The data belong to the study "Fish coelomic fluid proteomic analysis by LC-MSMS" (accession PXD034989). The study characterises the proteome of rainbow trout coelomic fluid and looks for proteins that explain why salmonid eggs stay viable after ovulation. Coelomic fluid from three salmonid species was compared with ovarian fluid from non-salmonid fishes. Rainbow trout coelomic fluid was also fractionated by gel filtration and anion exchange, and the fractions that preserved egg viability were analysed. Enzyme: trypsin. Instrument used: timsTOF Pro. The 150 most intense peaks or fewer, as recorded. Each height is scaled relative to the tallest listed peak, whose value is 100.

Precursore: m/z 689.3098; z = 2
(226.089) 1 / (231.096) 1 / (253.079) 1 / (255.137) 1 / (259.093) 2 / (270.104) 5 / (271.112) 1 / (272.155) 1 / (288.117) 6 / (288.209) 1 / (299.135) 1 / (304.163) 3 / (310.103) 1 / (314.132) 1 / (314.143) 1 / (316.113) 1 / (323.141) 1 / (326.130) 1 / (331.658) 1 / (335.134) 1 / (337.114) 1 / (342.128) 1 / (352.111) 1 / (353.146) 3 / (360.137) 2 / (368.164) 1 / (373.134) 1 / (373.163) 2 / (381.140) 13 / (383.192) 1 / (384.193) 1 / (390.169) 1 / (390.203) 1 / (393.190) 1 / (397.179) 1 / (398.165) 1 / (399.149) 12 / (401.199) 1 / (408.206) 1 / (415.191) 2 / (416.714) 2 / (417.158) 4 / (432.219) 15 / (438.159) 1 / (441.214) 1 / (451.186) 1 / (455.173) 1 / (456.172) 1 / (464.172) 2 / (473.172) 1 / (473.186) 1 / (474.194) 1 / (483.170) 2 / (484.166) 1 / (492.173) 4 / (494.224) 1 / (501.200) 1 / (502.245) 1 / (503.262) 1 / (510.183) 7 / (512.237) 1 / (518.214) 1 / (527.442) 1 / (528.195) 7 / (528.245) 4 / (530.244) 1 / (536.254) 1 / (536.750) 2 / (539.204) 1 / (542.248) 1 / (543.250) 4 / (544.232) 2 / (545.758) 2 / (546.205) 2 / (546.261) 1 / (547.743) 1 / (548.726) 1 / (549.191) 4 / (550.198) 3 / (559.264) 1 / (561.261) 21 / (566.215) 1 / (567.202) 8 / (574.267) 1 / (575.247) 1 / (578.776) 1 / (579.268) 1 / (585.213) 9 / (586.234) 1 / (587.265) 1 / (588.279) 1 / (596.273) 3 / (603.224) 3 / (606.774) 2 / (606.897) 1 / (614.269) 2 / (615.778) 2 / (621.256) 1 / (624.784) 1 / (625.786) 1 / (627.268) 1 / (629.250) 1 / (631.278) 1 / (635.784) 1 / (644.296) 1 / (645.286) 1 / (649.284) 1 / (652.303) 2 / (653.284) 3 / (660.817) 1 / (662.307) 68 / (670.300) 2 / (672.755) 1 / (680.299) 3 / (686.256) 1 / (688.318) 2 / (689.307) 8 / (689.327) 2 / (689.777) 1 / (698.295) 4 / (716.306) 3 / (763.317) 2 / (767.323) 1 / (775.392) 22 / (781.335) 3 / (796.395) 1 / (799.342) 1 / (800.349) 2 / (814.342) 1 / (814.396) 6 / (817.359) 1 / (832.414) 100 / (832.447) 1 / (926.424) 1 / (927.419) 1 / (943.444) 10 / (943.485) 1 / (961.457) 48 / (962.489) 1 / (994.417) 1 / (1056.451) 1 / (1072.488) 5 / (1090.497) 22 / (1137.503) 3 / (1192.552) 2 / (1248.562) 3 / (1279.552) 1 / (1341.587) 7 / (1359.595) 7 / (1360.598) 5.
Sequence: EGTEEGLTEQER (prob. 0.99)
Mods: none | Chemical formula: C54H88N16O26 | Matched intensity: 72% | Bond coverage: 10 of 11 | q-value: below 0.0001 | Residues whose order the peaks leave open: E11-R12
Fragment assignments:
832.414  y7
662.307  y5
961.457  y8
775.392  y6
1090.497  y9
561.261  y4
432.219  y3
399.149  b4-H2O
943.444  y8-H2O
585.213  b6-H2O
689.307  precursor^2
528.195  b5-H2O
288.117  b3
814.396  y7-H2O
1072.488  y9-H2O
270.104  b3-H2O
417.158  b4
543.250  y4-H2O
698.295  b7-H2O
304.163  y2
680.299  precursor-H2O^2
716.306  b7
596.273  y10^2
1248.562  y11
603.224  b6
415.191  y3-NH3
544.232  y4-NH3
615.778  y11-H2O^2
688.318  a7
416.714  y7^2
546.205  b5
689.327  a7 M+1
259.093  int EE
536.750  y9-H2O^2
360.137  int TEE
545.758  y9^2
342.128  int TEE-H2O
644.296  y5-H2O
817.359  b8
316.113  int EEG
231.096  int TE
1056.451  b10-H2O
645.286  y5-NH3
401.199  int EGLT
624.784  y11^2
587.265  y10-H2O^2
799.342  b8-H2O
546.261  y9^2 M+1